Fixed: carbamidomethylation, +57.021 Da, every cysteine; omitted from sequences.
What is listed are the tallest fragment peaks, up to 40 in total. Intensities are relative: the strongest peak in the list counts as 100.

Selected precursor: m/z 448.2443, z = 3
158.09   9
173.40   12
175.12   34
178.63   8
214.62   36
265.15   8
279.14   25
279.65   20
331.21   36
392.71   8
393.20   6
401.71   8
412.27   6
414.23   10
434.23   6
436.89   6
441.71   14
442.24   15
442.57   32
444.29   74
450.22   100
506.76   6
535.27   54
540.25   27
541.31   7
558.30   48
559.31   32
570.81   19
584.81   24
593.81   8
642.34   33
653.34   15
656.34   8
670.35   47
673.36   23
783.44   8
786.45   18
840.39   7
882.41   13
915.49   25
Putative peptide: RRDELNDLGVR (0.99)
Modifications: none | Molecular formula: C54H95N21O19 | Precursor error: -0.2 ppm | Cleavages seen: 9 of 10 | Precursor neutral mass: 1341.711 Da
Ions assigned:
158.09   9 (y1-NH3)
173.40   12 (unknown)
175.12   34 (y1)
178.63   8 (unknown)
214.62   36 (b3^2)
265.15   8 (unknown)
279.14   25 (b4^2)
279.65   20 (unknown)
331.21   36 (y3)
392.71   8 (b6^2)
393.20   6 (unknown)
401.71   8 (unknown)
412.27   6 (unknown)
414.23   10 (unknown)
434.23   6 (unknown)
436.89   6 (unknown)
441.71   14 (b7-NH3^2)
442.24   15 (parent-H2O^3)
442.57   32 (parent-NH3^3)
444.29   74 (y4)
450.22   100 (b7^2)
506.76   6 (b8^2)
535.27   54 (b9^2)
540.25   27 (b4-NH3)
541.31   7 (y5-H2O)
558.30   48 (unknown)
559.31   32 (unknown)
570.81   19 (unknown)
584.81   24 (b10^2)
593.81   8 (y10^2)
642.34   33 (unknown)
653.34   15 (b5-NH3)
656.34   8 (y6-NH3)
670.35   47 (unknown)
673.36   23 (y6)
783.44   8 (unknown)
786.45   18 (y7)
840.39   7 (unknown)
882.41   13 (b7-NH3)
915.49   25 (y8)

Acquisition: In terms of species, the sample is from Ferrimicrobium acidiphilum DSM 19497. Protease for the digest: trypsin. The instrument was Orbitrap Fusion, and the fragmentation method was HCD.